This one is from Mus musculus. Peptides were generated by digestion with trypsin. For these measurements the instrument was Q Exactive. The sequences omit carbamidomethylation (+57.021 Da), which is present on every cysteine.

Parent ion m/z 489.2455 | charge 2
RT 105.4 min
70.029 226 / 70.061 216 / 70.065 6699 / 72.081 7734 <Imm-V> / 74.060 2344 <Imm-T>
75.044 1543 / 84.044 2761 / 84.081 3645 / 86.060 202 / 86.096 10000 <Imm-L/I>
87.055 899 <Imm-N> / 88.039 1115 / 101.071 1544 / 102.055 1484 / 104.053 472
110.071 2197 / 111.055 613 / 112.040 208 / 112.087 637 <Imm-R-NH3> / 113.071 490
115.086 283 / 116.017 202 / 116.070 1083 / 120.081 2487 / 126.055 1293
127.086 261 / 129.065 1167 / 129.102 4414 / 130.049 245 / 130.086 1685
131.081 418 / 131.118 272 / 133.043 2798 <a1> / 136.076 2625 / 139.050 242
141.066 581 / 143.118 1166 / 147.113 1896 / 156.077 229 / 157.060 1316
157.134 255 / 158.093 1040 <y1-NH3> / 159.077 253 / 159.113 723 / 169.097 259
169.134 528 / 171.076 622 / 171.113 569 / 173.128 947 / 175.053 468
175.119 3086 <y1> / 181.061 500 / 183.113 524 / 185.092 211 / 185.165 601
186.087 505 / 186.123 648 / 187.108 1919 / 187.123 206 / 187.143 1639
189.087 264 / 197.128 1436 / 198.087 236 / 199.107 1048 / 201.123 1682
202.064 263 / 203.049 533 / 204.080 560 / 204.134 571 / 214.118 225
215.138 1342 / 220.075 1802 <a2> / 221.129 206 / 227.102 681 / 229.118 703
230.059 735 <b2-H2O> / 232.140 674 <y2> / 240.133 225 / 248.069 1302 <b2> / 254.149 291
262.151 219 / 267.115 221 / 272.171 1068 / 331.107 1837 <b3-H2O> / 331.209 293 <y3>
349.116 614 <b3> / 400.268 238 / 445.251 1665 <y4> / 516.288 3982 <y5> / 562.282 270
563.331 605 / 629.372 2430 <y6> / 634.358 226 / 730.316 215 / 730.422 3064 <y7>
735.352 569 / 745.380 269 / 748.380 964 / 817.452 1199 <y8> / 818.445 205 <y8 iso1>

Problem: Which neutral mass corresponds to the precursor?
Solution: Take the m/z, subtract 1.00728, multiply what remains by 2, and you get 976.476 Da.

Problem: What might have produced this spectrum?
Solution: CSTLANVGR
Conf.: 0.99

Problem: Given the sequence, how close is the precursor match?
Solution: The error is +0.4 ppm, given a calculated m/z of 489.2453.

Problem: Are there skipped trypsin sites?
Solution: No site was missed.